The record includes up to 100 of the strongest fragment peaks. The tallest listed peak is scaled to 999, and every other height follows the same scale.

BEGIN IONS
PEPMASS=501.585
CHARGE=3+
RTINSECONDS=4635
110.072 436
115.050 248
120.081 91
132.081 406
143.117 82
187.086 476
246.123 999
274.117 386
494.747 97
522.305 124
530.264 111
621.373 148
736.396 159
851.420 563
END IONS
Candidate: SWVAAHDDVLSFR (prob. 0.99)
Modified residues: none | Elemental formula: C68H99N19O20 | Theoretical neutral mass: 1501.7314 Da | Intensity explained: 72% | Bonds covered: 7 of 12 | Precursor neutral mass: 1501.733 Da
Labelled peaks: y4 (522.305), y5 (621.373), y6 (736.396), y7 (851.420), y8++ (494.747), y9++ (530.264), b2 (274.117), a2 (246.123), imm. H (110.072), imm. F (120.081)

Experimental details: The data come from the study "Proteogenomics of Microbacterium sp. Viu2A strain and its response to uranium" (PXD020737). The sample originates from Microbacterium sp. The sample: strain: Viu2A. The peptides result from digestion with trypsin. MS/MS acquired on Q Exactive HF.